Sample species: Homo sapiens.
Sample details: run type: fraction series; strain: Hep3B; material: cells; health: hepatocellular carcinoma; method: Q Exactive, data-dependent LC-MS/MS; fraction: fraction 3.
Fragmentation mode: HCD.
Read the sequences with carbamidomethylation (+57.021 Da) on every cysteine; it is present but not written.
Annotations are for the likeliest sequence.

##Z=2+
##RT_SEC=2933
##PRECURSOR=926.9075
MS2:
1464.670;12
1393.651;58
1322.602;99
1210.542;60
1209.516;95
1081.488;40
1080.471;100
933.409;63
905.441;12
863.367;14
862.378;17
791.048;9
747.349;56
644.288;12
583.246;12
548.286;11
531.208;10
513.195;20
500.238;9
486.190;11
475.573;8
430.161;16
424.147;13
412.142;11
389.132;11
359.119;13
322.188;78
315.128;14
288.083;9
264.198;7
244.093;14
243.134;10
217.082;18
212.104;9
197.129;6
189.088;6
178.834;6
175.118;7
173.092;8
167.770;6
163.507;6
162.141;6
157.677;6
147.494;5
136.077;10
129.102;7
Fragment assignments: 175.118 y1 +R; 322.188 y2 +F; 747.349 y5 +FYD; 862.378 y6 +D; 933.409 y7 +A; 1080.471 y8 +F; 1209.516 y9 +E; 1322.602 y10 +L; 1393.651 y11 +A; 1464.670 y12 +A; 217.082 b2 +TD; 389.132 b4 +GD; 531.208 b6 +AA; 644.288 b7 +L; 583.246 y4-NH3; 513.195 b6-H2O; 189.088 a2; 243.134 internal LE; 244.093 internal GDA; 288.083 internal DGD; 315.128 internal GDAA; 359.119 internal DGDA; 136.077 Imm-Y
Suggested sequence: TDGDAALEFADFYDFR
Estimated probability: 99%
Mods: none
Calculated monoisotopic mass: 1851.7952 Da
Error: +2.9 ppm
Share of listed intensity explained: 72%
Bonds covered: 11 of 15
Protein: Cytoplasmic 60S subunit biogenesis factor ZNF622 (ZNF622, Q969S3)
Observed mass: 1851.800 Da
Residues whose order the peaks leave open: T1-D2, G3-D4, F12-D14